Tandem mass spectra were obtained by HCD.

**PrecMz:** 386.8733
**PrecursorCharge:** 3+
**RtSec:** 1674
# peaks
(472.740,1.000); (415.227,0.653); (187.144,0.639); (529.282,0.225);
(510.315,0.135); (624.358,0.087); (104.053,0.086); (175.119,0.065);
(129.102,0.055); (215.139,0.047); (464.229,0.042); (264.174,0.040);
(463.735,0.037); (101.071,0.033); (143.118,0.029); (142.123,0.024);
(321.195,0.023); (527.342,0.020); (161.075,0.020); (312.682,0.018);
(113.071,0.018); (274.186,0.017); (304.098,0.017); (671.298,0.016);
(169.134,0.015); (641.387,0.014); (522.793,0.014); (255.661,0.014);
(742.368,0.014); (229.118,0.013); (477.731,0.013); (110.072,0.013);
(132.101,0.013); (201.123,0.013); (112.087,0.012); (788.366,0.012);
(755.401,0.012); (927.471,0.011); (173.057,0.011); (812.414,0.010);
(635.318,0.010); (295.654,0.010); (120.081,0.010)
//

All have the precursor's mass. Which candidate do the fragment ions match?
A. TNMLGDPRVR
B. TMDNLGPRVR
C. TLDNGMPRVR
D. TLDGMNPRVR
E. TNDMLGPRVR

Candidate D.

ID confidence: high, 99%
Peak assignments: 104.053 [M immonium], 112.087 [R-NH3 immonium], 173.057 [internal DG], 175.119 [y1], 187.144 [a2], 201.123 [internal LD-CO], 215.139 [b2], 229.118 [internal LD], 255.661 [y4-NH3++], 264.174 [y4++], 274.186 [y2], 304.098 [internal DGM], 312.682 [y5-NH3++], 321.195 [y5++], 415.227 [y7++], 463.735 [y8-H2O++], 464.229 [y8-NH3++], 472.740 [y8++], 510.315 [y4-NH3], 527.342 [y4], 529.282 [y9++], 624.358 [y5-NH3], 641.387 [y5], 755.401 [y6-NH3], 812.414 [y7-NH3]